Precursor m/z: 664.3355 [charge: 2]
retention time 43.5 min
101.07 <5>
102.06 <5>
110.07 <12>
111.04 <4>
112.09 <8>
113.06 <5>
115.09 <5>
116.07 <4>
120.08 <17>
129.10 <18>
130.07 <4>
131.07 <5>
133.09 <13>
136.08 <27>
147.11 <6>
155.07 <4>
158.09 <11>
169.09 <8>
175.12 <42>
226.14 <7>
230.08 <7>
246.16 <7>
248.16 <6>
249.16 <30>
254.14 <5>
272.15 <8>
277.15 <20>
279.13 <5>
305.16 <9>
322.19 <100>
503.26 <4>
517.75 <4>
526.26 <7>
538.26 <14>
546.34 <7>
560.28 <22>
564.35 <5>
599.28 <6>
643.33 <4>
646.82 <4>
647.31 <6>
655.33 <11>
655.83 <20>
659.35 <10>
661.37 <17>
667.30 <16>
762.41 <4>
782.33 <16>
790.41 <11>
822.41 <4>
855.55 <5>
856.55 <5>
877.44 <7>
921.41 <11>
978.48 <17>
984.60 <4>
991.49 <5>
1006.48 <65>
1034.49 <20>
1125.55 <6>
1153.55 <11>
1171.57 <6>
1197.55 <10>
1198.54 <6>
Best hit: IYLRN(+0.98)ESEFR
Assignment confidence: 99%
Could also be: none
Elemental formula: C59H90N16O19 | Bond coverage: 7 of 9 | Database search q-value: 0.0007 | Neutral mass: 1326.656 Da | Order not fixed by the main ion series: I1-Y2, L3-R4
Fragment ions:
| m/z | ion |
|---|---|
| 175.12 | y1 |
| 322.19 | y2 |
| 538.26 | y4 |
| 667.30 | y5 |
| 782.33 | y6 |
| 526.26 | y8^2 |
| 277.15 | b2 |
| 546.34 | b4 |
| 661.37 | b5 |
| 790.41 | b6 |
| 877.44 | b7 |
| 1006.48 | b8 |
| 1153.55 | b9 |
| 158.09 | y1-NH3 |
| 305.16 | y2-NH3 |
| 921.41 | y7-NH3 |
| 1034.49 | y8-NH3 |
| 517.75 | y8-NH3^2 |
| 1197.55 | y9-NH3 |
| 599.28 | y9-NH3^2 |
| 249.16 | a2 |
| 762.41 | a6 |
| 978.48 | a8 |
| 1125.55 | a9 |
| 655.33 | parent-H2O^2 |
| 655.83 | parent-NH3^2 |
| 102.06 | immonium E |
| 112.09 | immonium R-NH3 |
| 120.08 | immonium F |
| 136.08 | immonium Y |

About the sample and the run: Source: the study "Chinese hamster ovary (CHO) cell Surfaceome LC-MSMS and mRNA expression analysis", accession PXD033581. Sample species: Cricetulus griseus. Recorded for this sample: strain: CHO cells; material: cells; extract: cell surface capture N-glycopeptides (biotin hydrazide, streptavidin, PNGaseF release). The proteins were cleaved with trypsin. The mass spectrometer used for acquisition was Q Exactive HF-X.